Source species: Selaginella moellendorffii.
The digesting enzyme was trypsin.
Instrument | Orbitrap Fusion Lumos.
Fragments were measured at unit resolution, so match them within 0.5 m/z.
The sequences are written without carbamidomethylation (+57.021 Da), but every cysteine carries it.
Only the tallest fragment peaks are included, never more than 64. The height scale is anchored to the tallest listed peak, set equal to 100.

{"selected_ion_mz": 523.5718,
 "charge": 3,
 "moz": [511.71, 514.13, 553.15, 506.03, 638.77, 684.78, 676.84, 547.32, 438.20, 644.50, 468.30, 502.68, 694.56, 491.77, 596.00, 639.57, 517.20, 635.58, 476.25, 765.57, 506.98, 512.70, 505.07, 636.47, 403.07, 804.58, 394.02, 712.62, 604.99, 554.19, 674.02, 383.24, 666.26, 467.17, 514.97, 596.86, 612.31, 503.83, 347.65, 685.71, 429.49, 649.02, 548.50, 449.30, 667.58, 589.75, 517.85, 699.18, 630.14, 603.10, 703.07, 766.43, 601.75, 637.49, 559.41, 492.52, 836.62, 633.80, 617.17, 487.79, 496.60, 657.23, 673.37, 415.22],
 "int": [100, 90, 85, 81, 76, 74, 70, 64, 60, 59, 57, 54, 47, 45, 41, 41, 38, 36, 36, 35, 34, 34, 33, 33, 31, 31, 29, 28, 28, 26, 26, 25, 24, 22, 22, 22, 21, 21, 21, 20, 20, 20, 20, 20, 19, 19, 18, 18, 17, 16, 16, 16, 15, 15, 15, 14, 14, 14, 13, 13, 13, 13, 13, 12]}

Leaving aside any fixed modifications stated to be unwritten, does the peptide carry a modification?
Yes, it bears oxidation on M10.

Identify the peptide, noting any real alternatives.
THPQDGPAAM(+15.99)AEEAK
Confidence: 0.99

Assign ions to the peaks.
y(7)^2: 383.24
b(8)^2: 403.07
y(4): 476.25
p-H2O^3: 517.85
y(5) or b(11)^2: 547.32
y(13)^2: 666.26
y(6): 694.56
y(7): 765.57
y(7) isotope: 766.43
b(8): 804.58
y(8): 836.62

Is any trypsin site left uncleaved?
No site was missed.

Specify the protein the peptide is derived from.
Thioredoxin domain-containing protein (SELMODRAFT_118659, D8SK77), residues 41 to 55; the same sequence is also encoded elsewhere (other genes: 1).